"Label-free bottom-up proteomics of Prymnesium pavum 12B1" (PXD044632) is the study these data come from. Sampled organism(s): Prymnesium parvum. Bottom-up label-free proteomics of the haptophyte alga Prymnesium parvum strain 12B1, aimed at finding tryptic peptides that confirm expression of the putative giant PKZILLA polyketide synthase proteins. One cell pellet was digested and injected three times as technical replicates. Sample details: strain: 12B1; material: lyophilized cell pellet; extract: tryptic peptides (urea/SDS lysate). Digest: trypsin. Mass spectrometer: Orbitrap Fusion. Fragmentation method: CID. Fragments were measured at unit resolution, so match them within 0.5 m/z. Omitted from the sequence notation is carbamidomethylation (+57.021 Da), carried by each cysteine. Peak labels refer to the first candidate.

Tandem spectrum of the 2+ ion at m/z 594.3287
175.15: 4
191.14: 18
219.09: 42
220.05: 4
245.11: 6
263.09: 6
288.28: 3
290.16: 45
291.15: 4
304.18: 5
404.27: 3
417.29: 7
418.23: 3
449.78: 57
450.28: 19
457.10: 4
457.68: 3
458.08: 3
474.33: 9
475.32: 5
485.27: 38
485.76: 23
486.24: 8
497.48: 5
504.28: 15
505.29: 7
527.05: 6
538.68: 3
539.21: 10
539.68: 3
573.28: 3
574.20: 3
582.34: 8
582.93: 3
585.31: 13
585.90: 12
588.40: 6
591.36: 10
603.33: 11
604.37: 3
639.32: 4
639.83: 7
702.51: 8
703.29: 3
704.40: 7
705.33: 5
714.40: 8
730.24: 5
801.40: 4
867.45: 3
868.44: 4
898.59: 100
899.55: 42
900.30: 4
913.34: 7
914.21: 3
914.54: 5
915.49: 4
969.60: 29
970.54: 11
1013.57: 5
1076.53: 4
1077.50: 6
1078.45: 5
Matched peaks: y7 (898.59); y7 2+ (449.78); b3 (290.16); b2 (219.09); y7 isotope (899.55); y8 2+ (485.27); y8 (969.60); a2 (191.14); y4 (603.33); y8 isotope (970.54); y3 (474.33); y5 (702.51); b7 (714.40); b5 (486.24); b9 (1013.57); y6 (801.40); y1 (175.15); y4 isotope (604.37); y2 (288.28)
Proposed sequence: FAAPVVEWLR (confident)
Modified residues: none | Formula: C58H86N14O13 | Theoretical neutral mass: 1186.6499 Da | Mass error: -5.9 ppm | Source protein: ATP-dependent transporter ycf16 (AB1Y20_014080, A0AB34IGX6) | Position in protein: 864-873 | Observed mass: 1186.643 Da | Residues whose order the peaks leave open: F1-A2